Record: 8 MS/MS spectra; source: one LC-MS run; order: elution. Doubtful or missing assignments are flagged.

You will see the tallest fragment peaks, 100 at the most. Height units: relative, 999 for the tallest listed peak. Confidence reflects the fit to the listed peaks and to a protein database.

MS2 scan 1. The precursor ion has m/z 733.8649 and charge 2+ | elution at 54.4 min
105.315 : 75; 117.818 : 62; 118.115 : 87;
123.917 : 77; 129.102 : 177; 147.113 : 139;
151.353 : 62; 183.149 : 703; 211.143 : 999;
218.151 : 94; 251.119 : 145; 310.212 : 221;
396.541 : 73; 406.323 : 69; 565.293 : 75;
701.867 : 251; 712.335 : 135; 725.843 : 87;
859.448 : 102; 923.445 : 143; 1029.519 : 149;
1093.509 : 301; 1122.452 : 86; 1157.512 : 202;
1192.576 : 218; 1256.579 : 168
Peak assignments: 129.102 (y1-H2O+) | 147.113 (y1+) | 183.149 (a2+) | 211.143 (b2+) | 218.151 (y2+) | 310.212 (b3+) | 701.867 (prec-CH4SO++) | 859.448 (y8-CH4SO+) | 923.445 (y8+) | 1093.509 (y10-CH4SO+) | 1157.512 (y10+) | 1192.576 (y11-CH4SO+) | 1256.579 (y11+)
Best hit: PLVSM(+15.99)TEM(+15.99)LNTAK
ID confidence: strong, 90%
PTMs: oxidation on M5 and oxidation on M8 | Measured neutral mass: 1465.715 Da

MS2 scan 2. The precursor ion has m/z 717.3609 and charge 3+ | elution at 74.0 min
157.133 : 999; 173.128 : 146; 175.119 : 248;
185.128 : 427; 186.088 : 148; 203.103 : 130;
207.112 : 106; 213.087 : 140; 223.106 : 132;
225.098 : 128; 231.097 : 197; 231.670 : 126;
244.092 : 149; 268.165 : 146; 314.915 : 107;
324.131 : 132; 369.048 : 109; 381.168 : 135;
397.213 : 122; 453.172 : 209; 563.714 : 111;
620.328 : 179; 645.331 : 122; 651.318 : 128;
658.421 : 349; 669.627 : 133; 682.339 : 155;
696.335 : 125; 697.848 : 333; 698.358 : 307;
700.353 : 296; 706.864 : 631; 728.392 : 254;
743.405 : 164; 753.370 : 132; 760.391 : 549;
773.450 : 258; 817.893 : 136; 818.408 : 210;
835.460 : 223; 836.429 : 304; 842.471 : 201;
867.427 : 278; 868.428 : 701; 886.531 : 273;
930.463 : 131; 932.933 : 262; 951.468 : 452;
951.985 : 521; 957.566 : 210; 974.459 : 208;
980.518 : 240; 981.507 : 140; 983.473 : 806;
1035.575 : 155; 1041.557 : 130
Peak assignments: 157.133 (a2+) | 185.128 (b2+) | 268.165 (b3-H2O+) | 658.421 (y5+) | 728.392 (y13-CH4SO++) | 760.391 (y13++) | 773.450 (y6+) | 836.429 (y15-CH4SO++) | 868.428 (y15++) | 886.531 (y7+) | 951.468 (y17-CH4SO++) | 957.566 (y8+) | 974.459 (y17-H2O++) | 983.473 (y17++)
Best hit: ALTETDGDM(+15.99)DKAIDLLREK
ID confidence: strong, 90%
PTMs: oxidation on M9 | Measured neutral mass: 2149.061 Da

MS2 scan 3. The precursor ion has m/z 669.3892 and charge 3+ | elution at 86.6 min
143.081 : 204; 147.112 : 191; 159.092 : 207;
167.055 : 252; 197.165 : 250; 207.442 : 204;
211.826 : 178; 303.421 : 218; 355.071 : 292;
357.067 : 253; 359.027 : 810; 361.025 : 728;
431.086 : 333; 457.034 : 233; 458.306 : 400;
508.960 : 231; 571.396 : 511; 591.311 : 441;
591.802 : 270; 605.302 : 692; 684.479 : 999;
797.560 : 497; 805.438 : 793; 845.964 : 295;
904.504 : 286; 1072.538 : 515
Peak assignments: 458.306 (y4+) | 571.396 (y5+) | 605.302 (b11++) | 684.479 (y6+) | 797.560 (y7+) | 845.964 (y15-NH3++) | 1072.538 (b10+)
Best hit: KLGHSYVGTEHILLGLIR
ID confidence: strong, 90%
PTMs: none | Measured neutral mass: 2005.146 Da

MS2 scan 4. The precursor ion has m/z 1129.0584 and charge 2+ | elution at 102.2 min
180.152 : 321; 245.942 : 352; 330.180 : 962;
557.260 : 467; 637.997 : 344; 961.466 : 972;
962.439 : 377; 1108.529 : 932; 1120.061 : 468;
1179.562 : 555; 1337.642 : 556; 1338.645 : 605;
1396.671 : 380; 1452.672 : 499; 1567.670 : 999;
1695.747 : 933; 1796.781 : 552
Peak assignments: 330.180 (b3-H2O+) | 557.260 (y5+) | 961.466 (y9+) | 1108.529 (y10+) | 1120.061 (prec-H2O++) | 1179.562 (y11+) | 1337.642 (y13+) | 1338.645 (y13+ isotope) | 1452.672 (y14+) | 1567.670 (y15+)
Best hit: FTVLTKDDSAAFGAYLHMGGR
ID confidence: strong, 90%
PTMs: none | Measured neutral mass: 2256.102 Da

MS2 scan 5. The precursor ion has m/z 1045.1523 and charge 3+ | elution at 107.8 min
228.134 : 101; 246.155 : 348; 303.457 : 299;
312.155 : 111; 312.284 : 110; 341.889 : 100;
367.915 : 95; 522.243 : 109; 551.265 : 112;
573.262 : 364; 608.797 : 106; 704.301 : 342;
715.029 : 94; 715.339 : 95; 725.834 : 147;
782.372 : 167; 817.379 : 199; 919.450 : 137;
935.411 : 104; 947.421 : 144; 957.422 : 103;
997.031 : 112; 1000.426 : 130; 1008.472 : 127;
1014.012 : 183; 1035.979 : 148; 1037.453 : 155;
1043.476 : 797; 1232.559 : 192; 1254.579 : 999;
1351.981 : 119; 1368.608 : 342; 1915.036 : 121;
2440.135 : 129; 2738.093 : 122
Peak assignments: 228.134 (int(VQ)) | 246.155 (y2+) | 312.155 (int(DPV)) | 522.243 (y9++) | 573.262 (y5+) | 704.301 (y6+) | 782.372 (b14++) | 817.379 (y7+) | 1043.476 (y9+) | 1232.559 (b11+) | 1254.579 (y11+) | 1368.608 (y12+)
Best hit: EMVQSM(+15.99)AKDPVIFAMANPNPEIMPDDAR
ID confidence: moderate, 65%
Not ruled out: EM(+15.99)VQSMAKDPVIFAMANPNPEIMPDDAR (very weak, 25%)
Measured neutral mass: 3132.435 Da

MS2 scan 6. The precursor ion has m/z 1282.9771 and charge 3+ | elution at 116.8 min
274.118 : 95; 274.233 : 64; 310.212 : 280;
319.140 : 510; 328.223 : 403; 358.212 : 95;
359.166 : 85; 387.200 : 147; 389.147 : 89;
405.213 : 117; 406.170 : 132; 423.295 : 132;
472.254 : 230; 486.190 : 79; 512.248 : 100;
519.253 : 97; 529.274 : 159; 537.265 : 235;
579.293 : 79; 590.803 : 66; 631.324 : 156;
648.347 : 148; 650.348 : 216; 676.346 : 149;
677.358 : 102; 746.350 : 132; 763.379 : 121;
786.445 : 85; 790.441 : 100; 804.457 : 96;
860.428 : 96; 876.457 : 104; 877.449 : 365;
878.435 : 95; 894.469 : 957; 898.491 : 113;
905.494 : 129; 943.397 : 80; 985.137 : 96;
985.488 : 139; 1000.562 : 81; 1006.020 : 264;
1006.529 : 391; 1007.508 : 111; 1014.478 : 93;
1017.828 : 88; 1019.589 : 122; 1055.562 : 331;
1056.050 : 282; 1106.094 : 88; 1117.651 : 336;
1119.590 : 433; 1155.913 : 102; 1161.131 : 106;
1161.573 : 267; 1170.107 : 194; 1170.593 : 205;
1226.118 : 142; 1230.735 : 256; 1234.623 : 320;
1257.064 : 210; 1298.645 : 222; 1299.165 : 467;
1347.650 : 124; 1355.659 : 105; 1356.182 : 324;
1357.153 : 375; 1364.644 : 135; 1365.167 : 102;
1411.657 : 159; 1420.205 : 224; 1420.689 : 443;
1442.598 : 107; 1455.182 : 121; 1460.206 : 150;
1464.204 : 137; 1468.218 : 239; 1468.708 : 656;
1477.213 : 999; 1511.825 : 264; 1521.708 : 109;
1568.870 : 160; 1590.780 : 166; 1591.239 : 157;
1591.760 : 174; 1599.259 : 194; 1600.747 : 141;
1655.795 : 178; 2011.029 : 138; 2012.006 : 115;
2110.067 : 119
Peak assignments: 310.212 (b3-H2O+) | 319.140 (int(NGF)) | 328.223 (b3+) | 358.212 (int(PFL)) | 359.166 (int(NPF)) | 405.213 (y4-H2O+) | 406.170 (int(NGFS)) | 423.295 (b4-H2O+) | 472.254 (int(NPFL)) | 486.190 (int(QDQN)) | 519.253 (y5-H2O+) | 529.274 (int(PFLNG)) | 537.265 (y5+) | 650.348 (y6+) | 676.346 (int(PFLNGF)) | 677.358 (int(PEHTLV)) | 786.445 (b7-H2O+) | 804.457 (b7+) | 876.457 (y8-H2O+) | 877.449 (y8-NH3+) | 894.469 (y8+) | 905.494 (b8+) | 1000.562 (b9-H2O+) | 1006.020 (b19++) | 1006.529 (b19++ isotope) | 1055.562 (b20++) | 1117.651 (b10+) | 1119.590 (b21++) | 1161.131 (b22-H2O++) | 1161.573 (b22-NH3++) | 1170.107 (b22++) | 1226.118 (b23-NH3++) | 1230.735 (b11+) | 1234.623 (b23++) | 1257.064 (y23-NH3++) | 1298.645 (b24++) | 1347.650 (b25-NH3++) | 1356.182 (b25++) | 1420.205 (b26++) | 1468.218 (b27-H2O++) | 1468.708 (b27-NH3++) | 1477.213 (b27++) | 1511.825 (b14+) | 1568.870 (b15+) | 1590.780 (y29++) | 1591.760 (y14-H2O+) | 1599.259 (b29++) | 1655.795 (b30++) | 2011.029 (b19+) | 2110.067 (b20+)
Best hit: LLTLPEHTLVLSGHGPETDVQTEQDQNPFLNGFSL
ID confidence: very strong, 99%
PTMs: none | Measured neutral mass: 3845.909 Da

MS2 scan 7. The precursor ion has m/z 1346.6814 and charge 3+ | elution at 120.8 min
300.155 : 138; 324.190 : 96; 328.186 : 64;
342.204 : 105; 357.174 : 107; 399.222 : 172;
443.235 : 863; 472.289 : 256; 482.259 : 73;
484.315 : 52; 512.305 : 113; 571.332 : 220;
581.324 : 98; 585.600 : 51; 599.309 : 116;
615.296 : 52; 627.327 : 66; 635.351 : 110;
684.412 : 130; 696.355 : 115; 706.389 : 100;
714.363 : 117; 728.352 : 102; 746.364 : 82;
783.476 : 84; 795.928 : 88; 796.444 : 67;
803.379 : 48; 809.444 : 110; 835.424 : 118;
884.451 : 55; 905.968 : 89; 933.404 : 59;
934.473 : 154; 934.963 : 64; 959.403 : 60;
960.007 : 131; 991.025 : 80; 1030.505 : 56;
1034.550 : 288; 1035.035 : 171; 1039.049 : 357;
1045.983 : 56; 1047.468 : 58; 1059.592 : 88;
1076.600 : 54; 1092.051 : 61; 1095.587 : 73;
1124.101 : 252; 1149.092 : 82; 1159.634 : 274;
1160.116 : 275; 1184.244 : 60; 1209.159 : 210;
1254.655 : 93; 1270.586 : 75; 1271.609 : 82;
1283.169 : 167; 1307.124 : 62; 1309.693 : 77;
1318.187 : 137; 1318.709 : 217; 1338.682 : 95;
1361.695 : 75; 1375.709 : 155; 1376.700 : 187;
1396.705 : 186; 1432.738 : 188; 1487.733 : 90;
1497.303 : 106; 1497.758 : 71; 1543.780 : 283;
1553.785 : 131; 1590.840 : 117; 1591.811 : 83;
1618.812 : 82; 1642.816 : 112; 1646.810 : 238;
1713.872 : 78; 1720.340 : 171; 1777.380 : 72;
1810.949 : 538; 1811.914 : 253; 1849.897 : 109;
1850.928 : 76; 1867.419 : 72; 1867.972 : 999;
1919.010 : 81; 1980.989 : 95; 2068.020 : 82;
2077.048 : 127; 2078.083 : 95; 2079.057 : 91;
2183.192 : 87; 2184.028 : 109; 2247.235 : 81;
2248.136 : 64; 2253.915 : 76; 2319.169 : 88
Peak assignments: 300.155 (int(LDA)) | 324.190 (b3-H2O+) | 342.204 (b3+) | 357.174 (int(VEQ)) | 399.222 (int(GEVL)) | 472.289 (y4+) | 482.259 (y8++) | 599.309 (b5+) | 635.351 (y5+) | 706.389 (y6+) | 728.352 (b6-H2O+) | 746.364 (b6+) | 795.928 (y15++) | 803.379 (b7+) | 835.424 (y7+) | 960.007 (y19++) | 1039.049 (y21++) | 1047.468 (b9+) | 1059.592 (y9-NH3+) | 1076.600 (y9+) | 1095.587 (y22++) | 1124.101 (y23++) | 1159.634 (y24++) | 1209.159 (y25++) | 1270.586 (b11-H2O+) | 1309.693 (y27-NH3++) | 1318.187 (y27++) | 1375.709 (y28++) | 1553.785 (y31++) | 1590.840 (y15+) | 1646.810 (y33++) | 1720.340 (y34++) | 1867.419 (b37-NH3++) | 1919.010 (y19+) | 2077.048 (y21+) | 2247.235 (y23+)
Best hit: EIVEQFGEDQLDAFVAGIGTGGTITGAGEVLKEAYPSIR
ID confidence: very strong, 99%
PTMs: none | Measured neutral mass: 4037.022 Da

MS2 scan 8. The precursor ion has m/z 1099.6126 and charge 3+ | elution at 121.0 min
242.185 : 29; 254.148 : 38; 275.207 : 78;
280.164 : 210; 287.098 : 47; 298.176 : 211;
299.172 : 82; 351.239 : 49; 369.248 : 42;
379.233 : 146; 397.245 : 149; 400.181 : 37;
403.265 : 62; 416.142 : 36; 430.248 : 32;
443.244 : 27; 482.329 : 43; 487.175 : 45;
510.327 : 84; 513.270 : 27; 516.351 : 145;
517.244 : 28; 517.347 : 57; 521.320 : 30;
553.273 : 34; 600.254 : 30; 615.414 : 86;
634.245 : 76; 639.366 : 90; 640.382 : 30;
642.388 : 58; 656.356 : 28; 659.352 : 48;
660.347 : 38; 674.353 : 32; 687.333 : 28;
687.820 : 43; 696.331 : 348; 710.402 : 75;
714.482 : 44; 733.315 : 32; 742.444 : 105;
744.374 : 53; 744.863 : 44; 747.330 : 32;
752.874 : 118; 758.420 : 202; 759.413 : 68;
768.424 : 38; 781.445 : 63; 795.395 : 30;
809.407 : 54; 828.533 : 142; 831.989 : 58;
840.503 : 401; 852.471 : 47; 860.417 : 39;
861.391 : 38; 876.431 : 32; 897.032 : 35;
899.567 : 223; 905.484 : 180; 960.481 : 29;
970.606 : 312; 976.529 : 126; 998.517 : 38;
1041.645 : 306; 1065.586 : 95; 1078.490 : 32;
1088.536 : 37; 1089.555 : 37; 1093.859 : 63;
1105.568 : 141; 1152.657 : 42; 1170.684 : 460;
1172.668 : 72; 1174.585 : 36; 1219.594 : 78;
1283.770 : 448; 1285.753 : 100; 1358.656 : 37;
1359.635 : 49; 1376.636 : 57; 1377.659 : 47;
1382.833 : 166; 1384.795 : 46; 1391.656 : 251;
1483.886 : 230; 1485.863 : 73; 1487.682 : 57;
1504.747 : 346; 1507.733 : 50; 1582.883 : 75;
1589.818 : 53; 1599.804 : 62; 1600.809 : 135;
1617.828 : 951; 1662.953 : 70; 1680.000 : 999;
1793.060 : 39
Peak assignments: 242.185 (b2+) | 275.207 (y2+) | 280.164 (int(PVT-H2O)) | 287.098 (int(NGD)) | 298.176 (int(PVT)) | 397.245 (int(PVTV)) | 400.181 (int(NGDL)) | 403.265 (y3+) | 416.142 (int(ENGD)) | 430.248 (b4+) | 510.327 (int(PVTVI)) | 516.351 (y4+) | 521.320 (y10++) | 615.414 (y5+) | 639.366 (int(PVTVIE)) | 642.388 (y12++) | 659.352 (b6+) | 687.333 (b13-H2O++) | 687.820 (b13-NH3++) | 696.331 (b13++) | 714.482 (y6+) | 742.444 (y14++) | 744.374 (b14-NH3++) | 752.874 (b14++) | 758.420 (b7+) | 809.407 (b15++) | 828.533 (y7+) | 831.989 (y16-NH3++) | 840.503 (y16++) | 897.032 (y17++) | 899.567 (y8+) | 905.484 (b8+) | 970.606 (y9+) | 976.529 (b9+) | 998.517 (b19-H2O++) | 1041.645 (y10+) | 1088.536 (b10-NH3+) | 1105.568 (b10+) | 1152.657 (y11-H2O+) | 1170.684 (y11+) | 1219.594 (b11+) | 1283.770 (y12+) | 1382.833 (y13+) | 1391.656 (b13+) | 1483.886 (y14+) | 1504.747 (b14+) | 1599.804 (b15-H2O+) | 1600.809 (b15-NH3+) | 1617.828 (b15+) | 1662.953 (y16-NH3+) | 1680.000 (y16+) | 1793.060 (y17+)
Best hit: KIGMTQVFAENGDLIPVTVIEAAANVVLQKK
ID confidence: very strong, 99%
PTMs: none | Measured neutral mass: 3295.816 Da

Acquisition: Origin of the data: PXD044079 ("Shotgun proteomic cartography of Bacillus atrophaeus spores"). Species: Bacillus atrophaeus ATCC 9372. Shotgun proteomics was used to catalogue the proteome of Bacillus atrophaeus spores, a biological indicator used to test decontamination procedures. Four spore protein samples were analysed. The sample: strain: ATCC 9372; material: spores; extract: SDS-PAGE single band, trypsin digest. The protease used was trypsin. Note that the instrument was Q Exactive HF.